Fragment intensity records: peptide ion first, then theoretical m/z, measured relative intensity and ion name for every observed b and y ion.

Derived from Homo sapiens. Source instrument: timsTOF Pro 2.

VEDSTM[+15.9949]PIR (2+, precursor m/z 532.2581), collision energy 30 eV
picco 229.118: 40 b2
picco 385.256: 33 y3
picco 431.177: 28 b4
picco 532.225: 100 b5
picco 532.291: 37 y4
picco 633.339: 55 y5
picco 720.371: 31 y6
picco 835.398: 35 y7
picco 964.440: 63 y8

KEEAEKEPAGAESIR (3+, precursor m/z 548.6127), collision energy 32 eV
picco 358.185: 62 b6(2+)
picco 375.235: 56 y3
picco 400.717: 100 y8(2+)
picco 422.706: 30 b7(2+)
picco 458.225: 12 b4
picco 471.232: 48 b8(2+)
picco 504.278: 47 y4
picco 506.751: 58 b9(2+)
picco 570.780: 48 b11(2+)
picco 575.315: 44 y5
picco 587.267: 74 b5
picco 632.336: 53 y6
picco 693.847: 39 y13(2+)
picco 703.373: 47 y7
picco 715.362: 32 b6
picco 758.368: 50 y14(2+)
picco 800.426: 83 y8
picco 844.405: 28 b7
picco 929.469: 11 y9
picco 1012.495: 45 b9
picco 1057.564: 39 y10

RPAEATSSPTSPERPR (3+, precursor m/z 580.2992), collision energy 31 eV
picco 470.254: 68 y8(2+)
picco 626.326: 37 b6
picco 643.328: 68 y12(2+)
picco 654.368: 83 y5
picco 713.358: 43 b7
picco 734.363: 34 b14(2+)
picco 791.895: 100 y15(2+)
picco 800.390: 48 b8
picco 939.501: 63 y8
picco 998.490: 22 b10

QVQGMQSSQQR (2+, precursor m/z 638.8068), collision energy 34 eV
picco 431.236: 60 y3
picco 518.268: 26 y4
picco 544.255: 50 b5
picco 605.300: 83 y5
picco 672.313: 34 b6
picco 733.359: 58 y6
picco 846.377: 24 b8
picco 864.399: 52 y7
picco 921.421: 79 y8
picco 974.436: 26 b9
picco 1049.479: 100 y9

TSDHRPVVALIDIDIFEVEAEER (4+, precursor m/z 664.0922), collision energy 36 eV
picco 304.162: 22 y2
picco 397.201: 56 b7(2+)
picco 482.254: 75 b9(2+)
picco 504.241: 61 y4
picco 538.796: 55 b10(2+)
picco 595.338: 50 b11(2+)
picco 597.274: 49 b5
picco 633.284: 91 y5
picco 652.852: 47 b12(2+)
picco 709.394: 70 b13(2+)
picco 732.352: 85 y6
picco 766.907: 55 b14(2+)
picco 793.395: 25 b7
picco 823.449: 53 b15(2+)
picco 861.395: 100 y7
picco 881.449: 24 y15(2+)
picco 892.464: 30 b8
picco 961.505: 62 b17(2+)
picco 963.501: 37 b9
picco 1008.463: 30 y8
picco 1076.585: 37 b10
picco 1189.669: 18 b11
picco 1304.696: 59 b12
picco 1532.807: 13 b14
picco 1645.891: 32 b15